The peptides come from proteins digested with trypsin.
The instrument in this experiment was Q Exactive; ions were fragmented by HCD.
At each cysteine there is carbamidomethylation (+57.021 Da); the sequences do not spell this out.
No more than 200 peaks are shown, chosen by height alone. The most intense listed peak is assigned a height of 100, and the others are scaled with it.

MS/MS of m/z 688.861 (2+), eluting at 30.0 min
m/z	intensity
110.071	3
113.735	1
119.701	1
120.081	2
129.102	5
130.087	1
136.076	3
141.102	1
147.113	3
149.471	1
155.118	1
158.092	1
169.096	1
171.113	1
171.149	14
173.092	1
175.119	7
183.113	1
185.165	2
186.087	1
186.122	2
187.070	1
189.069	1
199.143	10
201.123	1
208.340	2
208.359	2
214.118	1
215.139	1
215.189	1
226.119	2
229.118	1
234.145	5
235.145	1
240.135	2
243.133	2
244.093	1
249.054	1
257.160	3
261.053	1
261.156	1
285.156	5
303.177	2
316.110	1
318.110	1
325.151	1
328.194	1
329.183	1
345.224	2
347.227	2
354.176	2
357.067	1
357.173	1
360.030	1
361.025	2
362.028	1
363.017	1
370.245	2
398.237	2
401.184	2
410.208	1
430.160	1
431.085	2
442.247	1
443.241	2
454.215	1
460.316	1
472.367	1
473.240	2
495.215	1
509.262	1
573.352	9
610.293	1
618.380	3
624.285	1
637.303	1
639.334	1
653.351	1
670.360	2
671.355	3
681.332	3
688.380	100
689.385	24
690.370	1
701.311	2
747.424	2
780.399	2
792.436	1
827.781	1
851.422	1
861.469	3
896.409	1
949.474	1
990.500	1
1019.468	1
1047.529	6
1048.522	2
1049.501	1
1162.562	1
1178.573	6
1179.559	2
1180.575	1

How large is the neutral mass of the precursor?
1375.707 Da [(m/z − 1.00728) × 2].

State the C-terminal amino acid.
Lysine, written K.

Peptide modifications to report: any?
Modifications to report: none.

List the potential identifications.
VVMGENEGTLISK
Estimated probability: 99%

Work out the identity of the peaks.
171.15 = a2, 199.14 = b2, 1047.53 = y10, 1178.57 = y11, 129.10 = y1-H2O, 234.15 = y2, 147.11 = y1, 618.38 = y6, 861.47 = y8, 747.42 = y7, 347.23 = y3, 130.09 = y1-NH3, 990.50 = y9, 460.32 = y4, 318.11 = MGE internal, 430.16 = GENE internal

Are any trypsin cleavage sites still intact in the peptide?
None.

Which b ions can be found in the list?
b2.

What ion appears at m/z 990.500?
m/z 990.500: y9, the last 9 residues (ENEGTLISK), charge 1+.